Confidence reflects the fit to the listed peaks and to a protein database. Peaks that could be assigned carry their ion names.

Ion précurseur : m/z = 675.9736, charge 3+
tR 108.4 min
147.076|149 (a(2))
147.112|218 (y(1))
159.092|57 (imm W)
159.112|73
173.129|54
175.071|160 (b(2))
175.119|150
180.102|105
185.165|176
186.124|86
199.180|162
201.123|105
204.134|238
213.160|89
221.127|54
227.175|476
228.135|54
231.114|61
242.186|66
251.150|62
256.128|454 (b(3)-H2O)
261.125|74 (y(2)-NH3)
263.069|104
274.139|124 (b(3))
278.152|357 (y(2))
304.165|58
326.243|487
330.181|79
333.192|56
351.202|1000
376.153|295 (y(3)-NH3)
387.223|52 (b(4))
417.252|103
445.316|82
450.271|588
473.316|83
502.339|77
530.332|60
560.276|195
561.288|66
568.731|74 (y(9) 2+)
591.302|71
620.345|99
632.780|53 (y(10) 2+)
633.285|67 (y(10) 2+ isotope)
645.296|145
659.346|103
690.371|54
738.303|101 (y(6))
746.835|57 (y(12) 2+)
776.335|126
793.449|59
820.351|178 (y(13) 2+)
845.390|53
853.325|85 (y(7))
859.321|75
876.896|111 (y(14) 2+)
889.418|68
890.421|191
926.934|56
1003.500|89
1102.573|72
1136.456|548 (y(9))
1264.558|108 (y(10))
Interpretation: SSVLM(ox)DIKPWDDETDMK
Match probability: 0.99
PTMs: oxidation on M5 | Error: -4.0 ppm | Explained intensity: 35% | Backbone bonds with an ion: 10 of 16

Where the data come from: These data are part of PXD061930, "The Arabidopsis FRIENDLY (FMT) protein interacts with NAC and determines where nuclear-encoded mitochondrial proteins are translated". The sample material stems from Arabidopsis thaliana. The sample: material: seedlings; time: 8 days growth, 6 h biotin labelling; medium: liquid medium; extract: streptavidin-purified biotinylated proteins, on-bead trypsin digest. Proteins were subjected to digestion with trypsin. The mass spectrometer was Q Exactive Plus.